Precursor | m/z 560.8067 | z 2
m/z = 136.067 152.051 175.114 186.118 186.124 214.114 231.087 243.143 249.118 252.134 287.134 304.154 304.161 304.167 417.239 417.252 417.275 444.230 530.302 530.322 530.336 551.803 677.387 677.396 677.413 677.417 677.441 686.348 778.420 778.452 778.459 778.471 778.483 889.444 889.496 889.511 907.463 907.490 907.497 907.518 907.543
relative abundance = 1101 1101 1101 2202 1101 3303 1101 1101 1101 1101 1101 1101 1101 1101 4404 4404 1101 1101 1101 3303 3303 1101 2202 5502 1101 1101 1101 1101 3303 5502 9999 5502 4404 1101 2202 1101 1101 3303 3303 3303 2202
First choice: GGVETFLLER
Estimated probability: 99%
Modified residues: none
Elemental formula: C50H81N13O16
Intensity explained: 28%
Bonds covered: 6 of 9
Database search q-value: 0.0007
Protein match: Geranylgeranyl diphosphate reductase, chloroplastic (CHLRE_01g050950v5, A8HNE8)
Protein positions: 101-110
Species: Chlamydomonas reinhardtii
Measured neutral mass: 1119.599 Da
Peak annotations:
186.124: a3
287.134: y2-NH3
304.161: y2
417.252: y3
530.336: y4
551.803: prec-H2O++
677.396: y5
686.348: b7-H2O
778.452: y6
907.490: y7

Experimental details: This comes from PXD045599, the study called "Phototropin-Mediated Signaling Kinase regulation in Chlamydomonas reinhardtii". Organism: Chlamydomonas reinhardtii. The enzyme used for digestion was trypsin. Mass spectrometer: TripleTOF 5600.